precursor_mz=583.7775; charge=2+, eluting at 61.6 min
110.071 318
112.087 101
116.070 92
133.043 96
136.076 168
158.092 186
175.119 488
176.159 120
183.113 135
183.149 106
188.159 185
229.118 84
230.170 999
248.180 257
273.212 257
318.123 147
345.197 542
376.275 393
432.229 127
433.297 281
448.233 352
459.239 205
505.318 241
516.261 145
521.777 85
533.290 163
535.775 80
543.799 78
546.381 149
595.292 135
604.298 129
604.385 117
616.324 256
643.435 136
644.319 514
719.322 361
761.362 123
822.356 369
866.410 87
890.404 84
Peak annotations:
Imm-R-NH3: 112.087
Imm-C(cam): 133.043
y1-NH3: 158.092
y1: 175.119
cleaved tag: 230.170
y2-NH3: 318.123
b1: 345.197
y3: 448.233
b4: 604.298
b5: 719.322
y7: 822.356
Best match: (+229.16)-N(+0.98)MGADLC(+57.02)R [0.98]
Calculated mass: 1165.5423 Da | Precursor mass error: -1.6 ppm | Share of listed intensity explained: 42% | Bond coverage: 4 of 7 | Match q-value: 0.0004 | From protein: Procollagen-lysine,2-oxoglutarate 5-dioxygenase 1 (PLOD1, Q02809) | Organism: Homo sapiens | Neutral mass: 1165.540 Da

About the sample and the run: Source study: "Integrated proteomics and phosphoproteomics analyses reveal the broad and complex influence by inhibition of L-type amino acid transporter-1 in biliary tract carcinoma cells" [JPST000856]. Source species: Homo sapiens. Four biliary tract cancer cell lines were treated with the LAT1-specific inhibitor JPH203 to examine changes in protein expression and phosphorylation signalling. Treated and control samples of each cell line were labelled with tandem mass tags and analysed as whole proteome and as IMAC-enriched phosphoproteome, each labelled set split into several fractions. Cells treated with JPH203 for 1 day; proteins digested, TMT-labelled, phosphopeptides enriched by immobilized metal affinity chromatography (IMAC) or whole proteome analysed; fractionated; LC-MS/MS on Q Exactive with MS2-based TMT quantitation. Experimental condition: strain: KKU-213; material: biliary tract cancer cells; extract: whole proteome. Enzymatic digestion was performed using trypsin. These spectra were measured on Q Exactive.